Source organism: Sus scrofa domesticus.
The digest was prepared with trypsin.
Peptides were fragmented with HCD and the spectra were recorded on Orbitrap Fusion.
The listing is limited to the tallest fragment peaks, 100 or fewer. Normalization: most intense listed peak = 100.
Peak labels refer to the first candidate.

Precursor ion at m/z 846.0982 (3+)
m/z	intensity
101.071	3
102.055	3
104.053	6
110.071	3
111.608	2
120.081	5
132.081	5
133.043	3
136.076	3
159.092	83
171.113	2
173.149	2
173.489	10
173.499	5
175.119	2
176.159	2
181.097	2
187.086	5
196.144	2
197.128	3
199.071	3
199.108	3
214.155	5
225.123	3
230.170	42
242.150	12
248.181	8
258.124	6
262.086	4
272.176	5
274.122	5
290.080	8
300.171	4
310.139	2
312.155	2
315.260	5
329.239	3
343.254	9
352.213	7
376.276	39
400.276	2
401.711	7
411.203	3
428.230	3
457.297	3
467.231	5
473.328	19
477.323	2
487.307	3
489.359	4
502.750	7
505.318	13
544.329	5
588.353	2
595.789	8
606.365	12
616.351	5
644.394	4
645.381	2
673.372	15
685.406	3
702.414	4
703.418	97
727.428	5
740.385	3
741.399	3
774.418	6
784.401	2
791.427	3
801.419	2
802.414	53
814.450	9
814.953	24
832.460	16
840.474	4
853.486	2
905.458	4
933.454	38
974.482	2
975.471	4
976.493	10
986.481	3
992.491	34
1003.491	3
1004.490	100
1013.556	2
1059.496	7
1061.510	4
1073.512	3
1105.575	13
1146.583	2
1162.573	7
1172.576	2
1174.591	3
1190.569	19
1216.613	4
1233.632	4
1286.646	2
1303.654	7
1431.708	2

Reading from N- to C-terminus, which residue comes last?
Lysine, written K.

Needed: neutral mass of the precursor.
Result 2535.273 Da; calc: (m/z − 1.00728) × 3.

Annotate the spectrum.
- 101.071: imm(Q)
- 102.055: imm(E)
- 104.053: imm(M)
- 133.043: imm(C(cam))
- 159.092: imm(W)
- 171.113: int(PT-28)
- 181.097: int(PT-18)
- 199.108: int(PT)
- 214.155: int(LQ-28)
- 230.170: cleaved tag
- 242.150: int(LQ)
- 258.124: int(AW)
- 262.086: int(C[+57.0215]E-28)
- 272.176: int(WL-28)
- 274.122: int(IC[+57.0215])
- 290.080: int(C[+57.0215]E)
- 300.171: int(WL)
- 315.260: a(1)
- 343.254: b(1)
- 352.213: y(4)^2
- 376.276: y(1)
- 400.276: b(2)
- 428.230: int(WLQ)
- 457.297: b(3)
- 487.307: y(2)-18
- 505.318: y(2)
- 544.329: b(4)
- 588.353: y(3)-18
- 606.365: y(3)
- 645.381: a(5)
- 673.372: b(5)
- 685.406: y(4)-18
- 703.418: y(4)
- 774.418: a(6)
- 784.401: b(6)-18
- 802.414: b(6)
- 814.450: y(5)-18
- 832.460: y(5)
- 905.458: a(7)
- 933.454: b(7)
- 974.482: y(6)-18
- 975.471: y(6)-17
- 976.493: a(8)
- 986.481: b(8)-18
- 992.491: y(6)
- 1004.490: b(8)
- 1105.575: y(7)
- 1162.573: a(9)
- 1190.569: b(9)
- 1216.613: y(8)-17
- 1233.632: y(8)
- 1303.654: b(10)
- 1431.708: b(11)

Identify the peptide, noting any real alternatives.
{"[+229.1629]-IGGSEEMAWLQIC[+57.0215]EPTEK[+229.1629]": "99%"}

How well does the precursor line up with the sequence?
The calculated m/z equals 846.0991; accordingly, the error equals -1.1 ppm.

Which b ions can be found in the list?
b1, b2, b3, b4, b5, b6, b7, b8, b9, b10 and b11.

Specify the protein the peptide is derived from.
Myomesin 2 (MYOM2, A0A8D1E6J6), residues 1301 to 1318 (shared; other genes: 1).

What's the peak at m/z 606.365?
m/z 606.365 represents y(3), namely the last 3 residues (TEK), charge 1+.